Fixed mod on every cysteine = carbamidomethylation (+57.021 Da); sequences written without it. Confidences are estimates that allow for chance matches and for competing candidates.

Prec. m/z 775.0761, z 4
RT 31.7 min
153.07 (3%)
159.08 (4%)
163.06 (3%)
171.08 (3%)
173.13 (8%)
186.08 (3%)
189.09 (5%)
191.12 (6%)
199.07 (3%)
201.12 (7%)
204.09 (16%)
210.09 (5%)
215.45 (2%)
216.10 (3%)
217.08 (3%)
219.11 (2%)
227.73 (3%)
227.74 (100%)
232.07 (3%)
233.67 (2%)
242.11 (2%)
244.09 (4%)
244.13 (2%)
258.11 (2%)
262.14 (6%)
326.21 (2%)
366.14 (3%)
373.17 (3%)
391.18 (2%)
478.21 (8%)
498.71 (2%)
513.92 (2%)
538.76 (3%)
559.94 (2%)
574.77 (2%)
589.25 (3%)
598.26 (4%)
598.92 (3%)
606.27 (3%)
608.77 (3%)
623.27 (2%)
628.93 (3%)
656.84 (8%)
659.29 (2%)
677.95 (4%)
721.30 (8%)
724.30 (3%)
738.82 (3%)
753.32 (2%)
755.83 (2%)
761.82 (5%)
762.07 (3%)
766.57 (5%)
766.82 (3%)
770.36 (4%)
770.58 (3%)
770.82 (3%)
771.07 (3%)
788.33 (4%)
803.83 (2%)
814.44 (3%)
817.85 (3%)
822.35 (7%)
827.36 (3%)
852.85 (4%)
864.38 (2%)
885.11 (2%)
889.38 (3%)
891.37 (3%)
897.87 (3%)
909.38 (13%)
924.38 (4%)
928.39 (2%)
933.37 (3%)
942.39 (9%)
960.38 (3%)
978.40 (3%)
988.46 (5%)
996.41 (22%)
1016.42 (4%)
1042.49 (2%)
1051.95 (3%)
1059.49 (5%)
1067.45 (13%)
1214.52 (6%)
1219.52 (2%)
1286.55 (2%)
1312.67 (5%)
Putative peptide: LSESGFHMVACSSTGTCAFASSTDQSEDK [99%]
Mods: only the fixed ones
Calculated mass: 3096.2747 Da
Precursor error: +0.2 ppm
Share of listed intensity explained: 36%
Bond coverage: 16 of 28
Stretches of unproven order: L1-S2, E3-M8, T14-A18, D28-K29
Peak identities:
* 173.13 = a2
* 201.12 = b2
* 244.13 = y2-H2O
* 262.14 = y2
* 373.17 = y3-H2O
* 391.18 = y3
* 478.21 = y4
* 498.71 = y9²⁺
* 589.25 = y5-NH3
* 606.27 = y5
* 721.30 = y6
* 738.82 = b14-H2O²⁺
* 770.58 = precursor-H2O⁴⁺
* 770.82 = precursor-NH3⁴⁺
* 771.07 = precursor-NH3⁴⁺ isotope
* 817.85 = b16-H2O²⁺
* 822.35 = y7
* 852.85 = y16²⁺
* 889.38 = b8
* 891.37 = y8-H2O
* 909.38 = y8
* 933.37 = b18-H2O²⁺
* 942.39 = b18²⁺
* 978.40 = y9-H2O
* 988.46 = b9
* 996.41 = y9
* 1059.49 = b10
* 1067.45 = y10
* 1214.52 = y11
* 1219.52 = b11

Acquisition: The peptides come from proteins digested with trypsin. Fragmentation technique: HCD.